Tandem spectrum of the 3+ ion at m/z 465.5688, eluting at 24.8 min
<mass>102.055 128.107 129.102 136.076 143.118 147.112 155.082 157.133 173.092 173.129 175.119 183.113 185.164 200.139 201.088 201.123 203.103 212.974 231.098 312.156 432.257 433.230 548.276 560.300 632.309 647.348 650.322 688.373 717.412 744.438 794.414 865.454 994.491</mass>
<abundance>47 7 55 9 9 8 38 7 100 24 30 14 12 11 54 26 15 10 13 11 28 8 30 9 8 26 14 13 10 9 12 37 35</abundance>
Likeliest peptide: AEVTEASEKQFR
Assignment confidence: firm
Not ruled out: nothing close
Theoretical neutral mass: 1393.6838 Da
Intensity explained: 60%
Precursor neutral mass: 1393.685 Da
Order not fixed by the main ion series: A1-E2, S7-F11
Peaks accounted for:
imm. E: 102.06
a2: 173.09
internal-VT-CO: 173.13
y1: 175.12
internal-VT-H2O: 183.11
b2: 201.09
internal-VT: 201.12
internal-TE-CO: 203.10
internal-TE: 231.10
y7++: 433.23
y9++: 548.28
y6: 794.41
y7: 865.45
y8: 994.49

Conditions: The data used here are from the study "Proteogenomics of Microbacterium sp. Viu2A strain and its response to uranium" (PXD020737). Organism of origin: Microbacterium sp. The sample: strain: Viu2A. Digestion was done with trypsin. The instrument was Q Exactive HF.